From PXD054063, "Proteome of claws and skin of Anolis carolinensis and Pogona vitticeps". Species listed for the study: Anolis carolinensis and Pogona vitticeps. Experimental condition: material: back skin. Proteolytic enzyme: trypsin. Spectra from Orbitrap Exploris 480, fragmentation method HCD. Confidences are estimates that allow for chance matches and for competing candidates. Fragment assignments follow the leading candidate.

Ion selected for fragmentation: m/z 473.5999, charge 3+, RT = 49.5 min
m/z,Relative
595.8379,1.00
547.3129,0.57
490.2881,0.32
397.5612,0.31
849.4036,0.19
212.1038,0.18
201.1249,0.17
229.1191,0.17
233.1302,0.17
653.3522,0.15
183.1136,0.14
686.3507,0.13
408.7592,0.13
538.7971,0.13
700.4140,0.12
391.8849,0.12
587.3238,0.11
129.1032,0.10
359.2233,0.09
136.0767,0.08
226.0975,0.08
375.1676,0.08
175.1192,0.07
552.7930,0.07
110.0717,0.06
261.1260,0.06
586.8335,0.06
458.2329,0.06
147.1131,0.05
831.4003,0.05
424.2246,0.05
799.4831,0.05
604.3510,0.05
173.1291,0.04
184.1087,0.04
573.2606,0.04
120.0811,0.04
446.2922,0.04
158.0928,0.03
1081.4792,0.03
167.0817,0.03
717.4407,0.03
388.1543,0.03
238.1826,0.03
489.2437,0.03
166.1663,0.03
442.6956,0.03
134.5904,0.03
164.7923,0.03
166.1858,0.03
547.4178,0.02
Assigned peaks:
ion	m/z
y1 +R	175.1192
y5	604.3510
y6 +L	717.4407
y6^2	359.2233
y7^2 +V	408.7592
y8^2 +Y	490.2881
y9^2 +N	547.3129
y10^2 +P	595.8379
y10^3	397.5612
y11^2 +D	653.3522
b2 +LD	229.1191
y1-17	158.0928
y5-17	587.3238
y6-17	700.4140
y7-17	799.4831
y9-17^2	538.7971
y10-18^2	586.8335
a2	201.1249
int(PN-28)	184.1087
int(PN)	212.1038
int(PNY)	375.1676
imm Y	136.0767
Candidate sequences: {"LDPNYVLSSRVR": "very strong"}
Modified residues: none | Molecular formula: C62H103N19O19 | Precursor mass error: +7.1 ppm | Share of listed intensity explained: 68% | Cleavages seen: 8 of 11 | Observed mass: 1417.778 Da | Specificity: one end was not made by the enzyme | Residues the ladder does not order: S8-V11